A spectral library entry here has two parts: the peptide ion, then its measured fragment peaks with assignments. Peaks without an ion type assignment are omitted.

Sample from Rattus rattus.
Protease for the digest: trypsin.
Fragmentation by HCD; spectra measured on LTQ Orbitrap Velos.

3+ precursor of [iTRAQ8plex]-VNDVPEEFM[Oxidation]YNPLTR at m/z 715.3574
102.055,4 Imm-E
136.076,7 Imm-Y
158.092,3 y1-NH3
175.119,16 y1
183.149,5 int PL-CO
199.108,20 int PE-CO
211.144,4 int PL
227.102,25 int PE
230.077,5 int ND
259.092,2 int EE
259.140,5 y2-NH3
276.166,5 y2
278.113,4 int YN
295.112,2 int FM[Oxidation]
305.209,8 cleaved tag
312.192,3 int PLT
356.145,17 int PEE
376.282,6 a1
389.251,2 y3
404.278,30 b1
469.276,8 y4-NH3
486.303,27 y4
490.326,2 a2
503.216,2 int PEEF
518.321,15 b2
583.319,5 y5-NH3
600.346,10 y5
616.320,4 b3-NH3
633.347,100 b3
704.420,5 a4
732.415,21 b4
763.409,17 y6
846.445,11 y7-CH4SO
958.508,2 b6
993.514,9 y8-CH4SO
1087.552,3 b7
1122.556,5 y9-CH4SO
1251.598,2 y10-CH4SO
1252.599,2 y10-CH4SO M+1
1348.651,2 y11-CH4SO
Confidence: very strong

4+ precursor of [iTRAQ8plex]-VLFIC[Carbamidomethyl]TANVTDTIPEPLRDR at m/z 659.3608
112.087,4 Imm-R-NH3
133.043,19 Imm-C(cam)
173.092,4 int TA
175.119,32 y1
186.087,6 int AN
186.124,11 int NV-CO
214.119,6 int NV
217.081,9 int TD
244.076,5 int C[Carbamidomethyl]T-H2O
262.087,5 int C[Carbamidomethyl]T
300.119,8 int TDT-H2O
305.210,9 cleaved tag
318.131,10 int TDT
328.696,12 y5++
376.283,9 a1
404.278,79 b1
433.231,4 y7-NH3++
441.743,30 y7++
447.163,4 int C[Carbamidomethyl]TAN
482.274,7 int PLRD
489.366,8 a2
498.285,6 y8++
517.362,100 b2
548.810,38 y9++
606.320,6 y10++
636.436,20 a3
638.373,8 y5-H2O
639.362,12 y5-NH3
656.383,9 y5
656.847,21 y11++
664.431,94 b3
706.379,6 y12++
706.886,7 y12++ M+1
708.369,12 int PEPLRD
763.404,15 y13++
777.516,21 b4
790.414,4 y14-NH3++
798.919,10 y14++
799.423,11 y14++ M+1
849.444,10 y15++
849.945,14 y15++ M+1
864.473,10 y7-H2O
865.455,30 y7-NH3
882.478,16 y7
929.458,11 y16++
929.962,19 y16++ M+1
Confidence: very strong

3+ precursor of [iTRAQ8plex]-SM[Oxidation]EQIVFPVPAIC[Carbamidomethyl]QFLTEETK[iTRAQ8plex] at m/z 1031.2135
133.043,13 Imm-C(cam)
282.181,36 int PAI
305.210,15 cleaved tag
344.199,9 int VFP
365.220,8 int PVPA
392.243,23 b1
436.165,28 int C[Carbamidomethyl]QF
442.212,14 int PAIC[Carbamidomethyl]
451.314,38 y1
475.277,8 b2-CH4SO
539.277,19 b2
552.363,35 y2
570.272,12 int PAIC[Carbamidomethyl]Q
604.319,20 b3-CH4SO
668.321,24 b3
681.405,12 y3
732.380,66 b4-CH4SO
768.378,10 a4
796.379,100 b4
810.451,11 y4
845.465,50 b5-CH4SO
881.468,19 a5
909.461,82 b5
911.489,21 y5
944.535,44 b6-CH4SO
1008.531,62 b6
1024.580,8 y6
1091.609,18 b7-CH4SO
1155.599,24 b7
Confidence: very strong

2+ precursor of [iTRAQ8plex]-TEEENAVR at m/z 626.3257
102.055,36 Imm-E
112.087,16 Imm-R-NH3
158.092,45 y1-NH3
175.119,100 y1
230.138,7 y4++
257.161,18 y2-NH3
274.187,10 y2
297.120,8 int ENA-H2O
315.131,9 int ENA
345.224,7 y3
355.125,18 int EEN-H2O
373.135,8 int EEN
442.242,10 y4-NH3
459.268,17 y4
535.298,15 b2
588.310,9 y5
664.343,12 b3
793.389,8 b4
Confidence: very strong

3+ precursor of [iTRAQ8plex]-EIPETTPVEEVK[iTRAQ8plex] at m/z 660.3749
102.055,2 Imm-E
169.134,39 int PV-CO
197.128,17 int PV
199.108,6 int TP
201.124,2 int VE-CO
227.103,11 int PE
229.118,4 int VE
231.097,2 int ET
241.082,3 int EE-H2O
259.092,5 int EE
305.209,5 cleaved tag
310.140,17 int PET-H2O
326.171,10 int PVE
328.151,3 int PET
358.162,3 int VEE
406.257,5 a1
434.252,100 b1
451.315,34 y1
455.213,6 int PVEE
519.341,15 a2
529.325,3 b2-H2O
547.336,78 b2
550.383,14 y2
679.426,7 y3
745.435,3 a4
773.432,12 b4
790.460,4 y4-H2O
808.468,8 y4
856.469,8 b5-H2O
874.479,3 b5
907.537,3 y5
957.515,7 b6-H2O
975.523,4 b6
1004.588,3 y6
Confidence: very strong